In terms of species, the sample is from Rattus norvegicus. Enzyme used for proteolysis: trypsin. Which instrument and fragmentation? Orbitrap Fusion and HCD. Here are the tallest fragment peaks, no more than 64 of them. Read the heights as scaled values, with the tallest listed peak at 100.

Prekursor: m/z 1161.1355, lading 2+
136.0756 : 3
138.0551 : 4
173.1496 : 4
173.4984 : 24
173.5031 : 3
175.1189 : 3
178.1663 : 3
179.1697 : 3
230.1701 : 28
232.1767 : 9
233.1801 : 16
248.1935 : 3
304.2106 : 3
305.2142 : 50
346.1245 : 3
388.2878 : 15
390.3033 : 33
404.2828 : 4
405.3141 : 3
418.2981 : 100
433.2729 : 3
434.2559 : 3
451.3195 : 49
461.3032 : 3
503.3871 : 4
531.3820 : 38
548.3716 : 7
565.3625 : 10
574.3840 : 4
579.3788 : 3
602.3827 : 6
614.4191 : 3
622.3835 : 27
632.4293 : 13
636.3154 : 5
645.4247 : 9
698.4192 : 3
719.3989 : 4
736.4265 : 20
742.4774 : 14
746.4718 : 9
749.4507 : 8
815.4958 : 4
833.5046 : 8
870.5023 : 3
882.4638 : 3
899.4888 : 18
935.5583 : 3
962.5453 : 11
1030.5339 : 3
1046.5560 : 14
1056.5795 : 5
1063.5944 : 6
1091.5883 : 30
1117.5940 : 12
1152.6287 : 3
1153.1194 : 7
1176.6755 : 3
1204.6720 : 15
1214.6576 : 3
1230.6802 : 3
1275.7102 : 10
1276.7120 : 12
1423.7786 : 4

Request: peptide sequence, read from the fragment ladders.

The precursor ion (m/z 1161.1355, charge 2+) has a neutral mass of 2320.256 Da.

From a start of water plus a proton (19.018), the y ions read from the C-terminal end:
y1 451.3195: +432.3017 = K(+304.21)
y2 565.3625: +114.0430 = N
y3 622.3835: +57.0210 = G
y4 736.4265: +114.0430 = N
y5 899.4888: +163.0623 = Y
y6 1046.5560: +147.0672 = F
y7 1117.5940: +71.0380 = A
y8 1230.6802: +113.0862 = L/I
Remaining mass between the last y ion and MH+: 1090.58 = unidentified residues

Here is the b series, read from the N-terminus and starting from a proton (1.007):
b1 418.2981: +417.2908 = L/I with the terminal +304.21
b2 531.3820: +113.0839 = L/I
b3 632.4293: +101.0473 = T
b4 746.4718: +114.0425 = N
b5 833.5046: +87.0328 = S
b6 962.5453: +129.0407 = E
b7 1091.5883: +129.0430 = E
b8 1204.6720: +113.0837 = L/I
b9 1275.7102: +71.0382 = A

Result: [TMTpro]-LITNSEEIAFYNGNK[TMTpro], 2320.256 Da (calculated). The steps do not tell L from I, so the letters chosen there are not shown by the ladders.

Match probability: 99%
Assignments: 451.3195 y1 | 565.3625 y2 | 622.3835 y3 | 736.4265 y4 | 899.4888 y5 | 1046.5560 y6 | 1117.5940 y7 | 1230.6802 y8 | 418.2981 b1 | 531.3820 b2 | 632.4293 b3 | 746.4718 b4 | 833.5046 b5 | 962.5453 b6 | 1091.5883 b7 | 1204.6720 b8 | 1275.7102 b9 | 719.3989 y4-NH3 | 882.4638 y5-NH3 | 614.4191 b3-H2O | 815.4958 b5-H2O | 390.3033 a1 | 503.3871 a2 | 1063.5944 a7 | 1176.6755 a8 | 1152.6287 precursor-NH3++ | 346.1245 internal SEE | 136.0756 imm Y | 305.2142 intact tag | 1276.7120 b9 isotope